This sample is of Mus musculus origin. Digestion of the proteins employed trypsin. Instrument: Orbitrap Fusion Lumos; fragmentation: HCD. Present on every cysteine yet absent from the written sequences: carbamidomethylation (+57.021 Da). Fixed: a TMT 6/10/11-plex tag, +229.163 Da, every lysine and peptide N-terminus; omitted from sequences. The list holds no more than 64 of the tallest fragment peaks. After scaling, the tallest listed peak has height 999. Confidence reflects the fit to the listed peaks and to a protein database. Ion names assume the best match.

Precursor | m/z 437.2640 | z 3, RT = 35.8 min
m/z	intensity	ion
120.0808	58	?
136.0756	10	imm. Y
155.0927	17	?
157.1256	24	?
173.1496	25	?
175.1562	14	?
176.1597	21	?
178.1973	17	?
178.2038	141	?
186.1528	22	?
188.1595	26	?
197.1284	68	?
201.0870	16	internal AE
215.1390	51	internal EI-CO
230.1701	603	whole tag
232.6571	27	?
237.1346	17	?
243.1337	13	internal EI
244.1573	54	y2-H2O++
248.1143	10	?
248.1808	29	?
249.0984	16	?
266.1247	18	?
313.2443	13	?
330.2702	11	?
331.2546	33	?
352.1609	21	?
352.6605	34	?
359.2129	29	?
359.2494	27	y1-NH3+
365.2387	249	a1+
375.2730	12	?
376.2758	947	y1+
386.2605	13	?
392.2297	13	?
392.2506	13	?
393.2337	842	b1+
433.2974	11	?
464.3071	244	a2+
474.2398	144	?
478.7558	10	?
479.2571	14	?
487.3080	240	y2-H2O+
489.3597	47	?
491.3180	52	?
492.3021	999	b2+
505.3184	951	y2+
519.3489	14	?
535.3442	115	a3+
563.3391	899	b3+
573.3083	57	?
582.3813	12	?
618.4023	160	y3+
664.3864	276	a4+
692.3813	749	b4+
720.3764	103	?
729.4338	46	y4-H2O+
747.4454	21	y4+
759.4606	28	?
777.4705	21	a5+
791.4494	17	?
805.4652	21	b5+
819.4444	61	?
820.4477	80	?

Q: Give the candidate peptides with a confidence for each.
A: YVAEIEK [0.99]

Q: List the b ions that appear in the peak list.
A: b1, b2, b3, b4 and b5.

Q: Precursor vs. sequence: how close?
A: The computed m/z is 437.2638; the error is therefore +0.5 ppm.

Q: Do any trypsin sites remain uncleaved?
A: None were missed.